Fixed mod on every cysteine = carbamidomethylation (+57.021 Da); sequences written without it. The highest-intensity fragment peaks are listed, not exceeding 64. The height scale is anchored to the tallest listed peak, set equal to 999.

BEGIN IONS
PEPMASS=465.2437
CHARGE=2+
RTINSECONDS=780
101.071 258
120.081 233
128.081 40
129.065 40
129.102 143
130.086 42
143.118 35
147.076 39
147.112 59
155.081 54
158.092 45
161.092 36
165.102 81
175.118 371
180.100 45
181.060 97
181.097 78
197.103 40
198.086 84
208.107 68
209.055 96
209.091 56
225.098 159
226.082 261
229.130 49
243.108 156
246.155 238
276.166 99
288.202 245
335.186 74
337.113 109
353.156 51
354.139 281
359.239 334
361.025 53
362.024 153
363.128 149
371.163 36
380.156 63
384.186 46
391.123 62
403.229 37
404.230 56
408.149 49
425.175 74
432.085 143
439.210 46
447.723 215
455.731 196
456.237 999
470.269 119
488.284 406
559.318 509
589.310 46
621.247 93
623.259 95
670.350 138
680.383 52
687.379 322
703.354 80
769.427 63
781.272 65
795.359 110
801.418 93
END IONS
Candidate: QNQAELAR, confident
Mods: none | Observed mass: 928.473 Da
Peak annotations:
- 456.237: precursor-H2O(2+)
- 559.318: y5
- 488.284: y4
- 175.118: y1
- 359.239: y3
- 687.379: y6
- 354.139: b3-NH3
- 226.082: b2-NH3
- 101.071: a1
- 246.155: y2
- 225.098: b2-H2O
- 243.108: b2
- 670.350: y6-NH3
- 470.269: y4-H2O
- 801.418: y7
- 335.186: y6-H2O(2+)
- 425.175: b4-NH3
- 353.156: b3-H2O
- 229.130: y2-NH3
- 158.092: y1-NH3
- 371.163: b3

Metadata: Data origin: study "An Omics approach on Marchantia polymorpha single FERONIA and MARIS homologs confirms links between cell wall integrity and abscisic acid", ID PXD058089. The sample material stems from Marchantia polymorpha. The sample: run type: fraction series; material: thallus with rhizoids; pooled conditions: Tak-1, Tak-2, Mpfer-1, Mpmri-1; extract: strong cation exchange fractionation; fraction: SCX fraction 5. enzyme=trypsin. Instrument and fragmentation method: Q Exactive Plus, HCD.